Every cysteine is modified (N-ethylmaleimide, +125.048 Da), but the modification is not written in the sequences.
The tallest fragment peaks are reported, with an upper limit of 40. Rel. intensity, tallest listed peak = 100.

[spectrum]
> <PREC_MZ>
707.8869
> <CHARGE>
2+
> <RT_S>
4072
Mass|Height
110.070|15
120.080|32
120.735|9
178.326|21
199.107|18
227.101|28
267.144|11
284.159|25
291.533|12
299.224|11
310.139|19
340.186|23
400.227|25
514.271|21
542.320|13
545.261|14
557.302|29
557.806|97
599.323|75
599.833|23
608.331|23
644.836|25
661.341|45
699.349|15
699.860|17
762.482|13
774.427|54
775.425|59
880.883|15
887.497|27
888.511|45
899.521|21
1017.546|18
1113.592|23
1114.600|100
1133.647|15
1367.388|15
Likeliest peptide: LSTPEIIFNPQR, probability 0.99
Modified residues: none; Monoisotopic mass: 1413.7616 Da; Bond coverage: 6 of 11; Measured neutral mass: 1413.759 Da
Annotated peaks:
imm. F 120.080
b3-H2O 284.159
internal PEI 340.186
y3 400.227
y4 514.271
y9²⁺ 557.302
y10-NH3²⁺ 599.323
y5 661.341
y6 774.427
y7 887.497
y9 1113.592

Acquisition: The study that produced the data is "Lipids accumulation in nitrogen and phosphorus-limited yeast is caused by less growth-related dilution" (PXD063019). Species listed for the study: Yarrowia lipolytica and Rhodotorula toruloides. Sample conditions: strain: IFO0880; material: cells; method: label-free data-dependent acquisition, Orbitrap Fusion Lumos. Enzyme: trypsin. These are HCD spectra.